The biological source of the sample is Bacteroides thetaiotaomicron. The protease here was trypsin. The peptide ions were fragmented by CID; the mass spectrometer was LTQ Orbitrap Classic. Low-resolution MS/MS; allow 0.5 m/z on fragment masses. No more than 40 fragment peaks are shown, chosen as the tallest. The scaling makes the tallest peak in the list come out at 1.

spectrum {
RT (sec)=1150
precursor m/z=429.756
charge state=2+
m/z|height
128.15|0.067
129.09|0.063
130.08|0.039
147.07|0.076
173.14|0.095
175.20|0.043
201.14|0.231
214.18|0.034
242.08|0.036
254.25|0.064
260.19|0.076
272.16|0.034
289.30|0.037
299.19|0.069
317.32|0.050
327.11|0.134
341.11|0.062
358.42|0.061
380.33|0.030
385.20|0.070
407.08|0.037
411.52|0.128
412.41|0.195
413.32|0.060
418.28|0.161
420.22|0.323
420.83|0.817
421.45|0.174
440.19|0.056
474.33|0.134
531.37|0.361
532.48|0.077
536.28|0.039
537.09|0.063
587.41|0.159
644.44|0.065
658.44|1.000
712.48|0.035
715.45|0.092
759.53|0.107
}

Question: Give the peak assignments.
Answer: 147.07 -> y1, 173.14 -> a2, 201.14 -> b2, 254.25 -> b3-18, 272.16 -> b3, 380.33 -> y7^2, 385.20 -> b4, 420.83 -> precursor-18^2, 474.33 -> y4, 587.41 -> y5, 658.44 -> y6, 712.48 -> b7, 759.53 -> y7

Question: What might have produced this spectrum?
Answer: VTAINVNK (confidence 0.99)

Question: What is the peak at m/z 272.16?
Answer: m/z 272.16 is labelled b3, which refers to the first 3 residues (VTA), charge 1+.